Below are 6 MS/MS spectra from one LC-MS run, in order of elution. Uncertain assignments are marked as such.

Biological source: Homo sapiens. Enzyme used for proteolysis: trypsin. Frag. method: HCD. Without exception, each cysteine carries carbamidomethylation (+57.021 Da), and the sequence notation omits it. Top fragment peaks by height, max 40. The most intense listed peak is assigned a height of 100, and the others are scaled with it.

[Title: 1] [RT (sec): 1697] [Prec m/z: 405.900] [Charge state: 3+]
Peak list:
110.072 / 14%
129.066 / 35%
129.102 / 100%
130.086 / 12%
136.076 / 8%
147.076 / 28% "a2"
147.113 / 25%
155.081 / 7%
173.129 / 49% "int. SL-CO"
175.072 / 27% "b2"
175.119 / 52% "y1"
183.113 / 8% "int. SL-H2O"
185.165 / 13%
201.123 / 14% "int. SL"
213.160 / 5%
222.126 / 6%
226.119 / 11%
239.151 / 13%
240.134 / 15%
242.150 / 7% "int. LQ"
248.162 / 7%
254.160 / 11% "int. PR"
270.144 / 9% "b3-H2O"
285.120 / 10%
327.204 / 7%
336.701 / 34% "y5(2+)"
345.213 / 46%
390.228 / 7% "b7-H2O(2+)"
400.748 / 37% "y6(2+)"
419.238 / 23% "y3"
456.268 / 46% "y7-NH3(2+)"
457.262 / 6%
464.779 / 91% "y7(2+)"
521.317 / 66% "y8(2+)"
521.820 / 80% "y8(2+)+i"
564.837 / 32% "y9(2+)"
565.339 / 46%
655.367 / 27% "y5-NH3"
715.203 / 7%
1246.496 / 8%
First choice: SSLQKPRPFR
Posterior probability: 0.90
Modified residues: none; Calculated mass: 1214.6884 Da; Explained intensity: 62%; Bonds covered: 7 of 9; Precursor neutral mass: 1214.678 Da

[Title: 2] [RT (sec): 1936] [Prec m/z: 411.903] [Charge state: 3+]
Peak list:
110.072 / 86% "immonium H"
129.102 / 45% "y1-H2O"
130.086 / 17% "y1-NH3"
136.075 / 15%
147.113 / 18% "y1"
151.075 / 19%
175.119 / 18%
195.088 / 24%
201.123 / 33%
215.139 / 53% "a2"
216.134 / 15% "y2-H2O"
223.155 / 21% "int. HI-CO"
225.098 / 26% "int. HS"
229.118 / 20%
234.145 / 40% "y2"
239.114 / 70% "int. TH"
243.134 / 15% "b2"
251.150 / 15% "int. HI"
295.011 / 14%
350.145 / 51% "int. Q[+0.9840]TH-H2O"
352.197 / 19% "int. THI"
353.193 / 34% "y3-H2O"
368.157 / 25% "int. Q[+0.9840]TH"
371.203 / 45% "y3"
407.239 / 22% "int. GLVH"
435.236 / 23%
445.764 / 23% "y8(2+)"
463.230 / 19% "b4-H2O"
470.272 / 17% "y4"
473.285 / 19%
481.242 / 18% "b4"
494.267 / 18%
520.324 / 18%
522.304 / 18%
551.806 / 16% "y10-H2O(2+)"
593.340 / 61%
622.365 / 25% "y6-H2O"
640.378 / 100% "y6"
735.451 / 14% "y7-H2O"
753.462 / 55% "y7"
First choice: LQ[+0.9840]THIGLVHSK
Posterior probability: 0.99
Modified residues: deamidation on Q2; Calculated mass: 1232.6877 Da; Explained intensity: 75%; Bonds covered: 8 of 10; Precursor neutral mass: 1232.687 Da

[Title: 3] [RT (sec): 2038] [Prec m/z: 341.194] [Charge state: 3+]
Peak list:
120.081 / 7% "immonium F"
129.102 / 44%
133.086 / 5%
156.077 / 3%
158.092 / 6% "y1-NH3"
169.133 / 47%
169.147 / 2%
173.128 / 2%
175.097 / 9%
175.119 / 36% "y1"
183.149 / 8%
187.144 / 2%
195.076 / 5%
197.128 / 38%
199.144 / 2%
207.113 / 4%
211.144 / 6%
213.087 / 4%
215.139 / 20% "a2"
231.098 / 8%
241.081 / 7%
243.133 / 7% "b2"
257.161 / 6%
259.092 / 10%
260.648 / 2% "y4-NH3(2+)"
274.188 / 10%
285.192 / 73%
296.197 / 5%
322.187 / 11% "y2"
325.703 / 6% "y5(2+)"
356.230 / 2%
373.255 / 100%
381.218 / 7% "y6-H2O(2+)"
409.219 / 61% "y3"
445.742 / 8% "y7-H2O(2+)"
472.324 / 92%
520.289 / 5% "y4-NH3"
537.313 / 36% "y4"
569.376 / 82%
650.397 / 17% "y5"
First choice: LEEIKSFR
Posterior probability: 0.99
Modified residues: none; Calculated mass: 1020.5604 Da; Explained intensity: 29%; Bonds covered: 6 of 7; Precursor neutral mass: 1020.560 Da

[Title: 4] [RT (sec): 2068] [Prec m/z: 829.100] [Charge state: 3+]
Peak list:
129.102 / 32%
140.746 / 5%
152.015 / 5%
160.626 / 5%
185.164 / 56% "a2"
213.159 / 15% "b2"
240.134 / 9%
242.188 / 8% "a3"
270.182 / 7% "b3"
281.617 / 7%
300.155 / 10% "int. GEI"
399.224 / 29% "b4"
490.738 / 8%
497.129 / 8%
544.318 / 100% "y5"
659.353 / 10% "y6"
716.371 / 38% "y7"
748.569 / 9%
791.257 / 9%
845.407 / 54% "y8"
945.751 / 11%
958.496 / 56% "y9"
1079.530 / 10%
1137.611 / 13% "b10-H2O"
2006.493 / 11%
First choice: LVGEIKEEEKN[+0.9840]EKLEGDAALNR
Posterior probability: 0.60
Could also be: LVGEIKEEEKNEKLEGDAALNR isolated at M+1, probability 0.25
Either deamidation, or the instrument picked a heavier isotope.
Precursor neutral mass: 2484.278 Da

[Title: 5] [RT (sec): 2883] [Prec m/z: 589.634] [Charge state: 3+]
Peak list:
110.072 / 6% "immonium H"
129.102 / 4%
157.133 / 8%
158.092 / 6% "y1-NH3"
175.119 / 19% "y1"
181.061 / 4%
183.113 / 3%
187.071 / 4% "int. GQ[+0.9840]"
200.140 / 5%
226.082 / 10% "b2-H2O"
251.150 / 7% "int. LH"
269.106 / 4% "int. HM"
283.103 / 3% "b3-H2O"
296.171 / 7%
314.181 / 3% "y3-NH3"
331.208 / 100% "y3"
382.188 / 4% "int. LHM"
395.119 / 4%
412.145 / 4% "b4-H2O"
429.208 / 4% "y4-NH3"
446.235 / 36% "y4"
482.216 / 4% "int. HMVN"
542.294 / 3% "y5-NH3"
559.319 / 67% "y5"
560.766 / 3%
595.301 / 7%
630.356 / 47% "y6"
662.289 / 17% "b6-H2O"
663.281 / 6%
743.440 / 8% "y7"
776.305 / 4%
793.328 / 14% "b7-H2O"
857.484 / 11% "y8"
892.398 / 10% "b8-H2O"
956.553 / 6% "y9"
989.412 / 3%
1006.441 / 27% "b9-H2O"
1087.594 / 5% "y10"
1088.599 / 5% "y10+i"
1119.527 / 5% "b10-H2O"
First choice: ENGQ[+0.9840]LHMVNLALDGVR
Posterior probability: 0.90
Could also be: EN[+0.9840]GQLHMVNLALDGVR, probability 0.05
The peaks do not settle the modification site.
Modified residues: deamidation on Q4; Calculated mass: 1765.8781 Da; Explained intensity: 88%; Bonds covered: 9 of 15; Precursor neutral mass: 1765.880 Da

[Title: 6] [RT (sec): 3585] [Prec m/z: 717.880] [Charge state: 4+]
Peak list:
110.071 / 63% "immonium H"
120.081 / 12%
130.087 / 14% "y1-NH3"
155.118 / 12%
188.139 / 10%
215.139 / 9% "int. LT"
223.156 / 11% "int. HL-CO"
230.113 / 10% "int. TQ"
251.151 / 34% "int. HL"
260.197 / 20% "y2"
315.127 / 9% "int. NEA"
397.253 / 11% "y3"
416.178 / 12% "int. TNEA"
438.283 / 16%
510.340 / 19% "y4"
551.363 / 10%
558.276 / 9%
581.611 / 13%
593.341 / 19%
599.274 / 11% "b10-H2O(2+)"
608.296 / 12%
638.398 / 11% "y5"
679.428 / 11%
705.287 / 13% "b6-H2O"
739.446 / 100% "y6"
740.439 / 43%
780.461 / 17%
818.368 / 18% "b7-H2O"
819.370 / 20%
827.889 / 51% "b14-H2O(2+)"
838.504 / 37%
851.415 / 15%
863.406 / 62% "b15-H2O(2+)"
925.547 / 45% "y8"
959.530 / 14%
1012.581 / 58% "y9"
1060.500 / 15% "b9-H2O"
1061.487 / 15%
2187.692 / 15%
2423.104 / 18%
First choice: [+42.0106]-LGDEHELLEHLTNEALSSVTQLHLK
Posterior probability: 0.90
Modified residues: acetylation on the N-terminus; Calculated mass: 2867.4665 Da; Explained intensity: 65%; Bonds covered: 7 of 24; Precursor neutral mass: 2867.491 Da